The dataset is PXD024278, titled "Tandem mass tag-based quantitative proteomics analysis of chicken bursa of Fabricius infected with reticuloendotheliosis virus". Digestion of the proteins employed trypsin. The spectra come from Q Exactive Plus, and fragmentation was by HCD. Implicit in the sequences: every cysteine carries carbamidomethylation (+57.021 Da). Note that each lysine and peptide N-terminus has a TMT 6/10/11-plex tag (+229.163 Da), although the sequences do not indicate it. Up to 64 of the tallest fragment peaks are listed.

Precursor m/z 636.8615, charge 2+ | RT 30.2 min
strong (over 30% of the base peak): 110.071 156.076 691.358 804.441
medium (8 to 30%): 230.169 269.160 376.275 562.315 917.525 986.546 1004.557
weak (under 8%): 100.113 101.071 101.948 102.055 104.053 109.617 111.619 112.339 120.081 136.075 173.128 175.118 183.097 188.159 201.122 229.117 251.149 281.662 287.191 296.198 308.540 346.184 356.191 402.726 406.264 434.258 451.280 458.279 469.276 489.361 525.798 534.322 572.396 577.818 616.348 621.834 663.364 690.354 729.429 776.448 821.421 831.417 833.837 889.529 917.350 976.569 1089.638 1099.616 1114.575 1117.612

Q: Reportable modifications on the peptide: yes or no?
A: No modifications to list.

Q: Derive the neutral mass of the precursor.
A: 1271.708 Da, from (m/z − 1.00728) × 2.

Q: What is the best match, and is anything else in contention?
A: GFQELLSLH (confidence 0.99)

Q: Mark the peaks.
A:
101.07: imm. Q
102.06: imm. E
110.07: imm. H
120.08: imm. F
156.08: y1
173.13: LS-CO internal
201.12: LS internal
230.17: whole tag
251.15: y2-H2O
269.16: y2
287.19: b1
356.19: y3
406.26: a2
434.26: b2
469.28: y4
534.32: a3
562.32: b3
663.36: a4
691.36: b4
776.45: a5
804.44: b5
889.53: a6
917.53: b6
976.57: a7
1004.56: b7

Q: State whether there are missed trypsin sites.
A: No missed sites.

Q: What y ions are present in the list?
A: y1, y2, y3 and y4.

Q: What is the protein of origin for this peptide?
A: Poly [ADP-ribose] polymerase 1 (PARP1, P26446), residues 465 to 473.

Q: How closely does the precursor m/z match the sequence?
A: Taking 636.8611 as the calculated m/z, the error equals +0.6 ppm.